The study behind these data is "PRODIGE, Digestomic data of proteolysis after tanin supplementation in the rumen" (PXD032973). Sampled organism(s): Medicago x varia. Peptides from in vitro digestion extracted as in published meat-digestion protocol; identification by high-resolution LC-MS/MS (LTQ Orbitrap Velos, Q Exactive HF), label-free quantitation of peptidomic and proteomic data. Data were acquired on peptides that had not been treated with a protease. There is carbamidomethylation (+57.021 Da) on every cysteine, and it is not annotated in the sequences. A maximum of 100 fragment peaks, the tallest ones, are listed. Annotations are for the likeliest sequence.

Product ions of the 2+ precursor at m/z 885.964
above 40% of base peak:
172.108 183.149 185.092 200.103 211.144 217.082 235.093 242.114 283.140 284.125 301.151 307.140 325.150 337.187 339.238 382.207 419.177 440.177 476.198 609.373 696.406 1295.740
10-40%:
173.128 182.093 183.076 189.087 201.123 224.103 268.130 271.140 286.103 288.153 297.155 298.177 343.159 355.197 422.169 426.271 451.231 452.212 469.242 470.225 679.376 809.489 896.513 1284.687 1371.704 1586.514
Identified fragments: 172.108 a2, 173.128 internal-TV-CO, 182.093 b2-H2O, 183.076 b2-NH3, 183.149 internal-PL-CO, 185.092 internal-SP, 189.087 internal-ST, 200.103 b2, 201.123 internal-TV, 211.144 internal-PL, 217.082 y2-H2O, 224.103 internal-GPS-H2O, 235.093 y2, 242.114 internal-GPS, 271.140 internal-NGV, 283.140 b3-H2O, 284.125 b3-NH3, 288.153 internal-TVS, 298.177 internal-SPL, 301.151 b3, 339.238 internal-PLK, 343.159 internal-GPST, 355.197 internal-SIGP, 382.207 b4-H2O, 419.177 y4, 426.271 internal-SPLK, 469.242 b5-H2O, 470.225 b5-NH3, 476.198 y5, 609.373 internal-PLKNGV, 679.376 b7-H2O, 1284.687 y13, 1295.740 b13, 1371.704 y14
Best match: QATVSPLKNGVSIGPSTD
Confidence: highly likely
Runners-up: none close
Calculated mass: 1769.9159 Da | Cleavages seen: 7 of 17 | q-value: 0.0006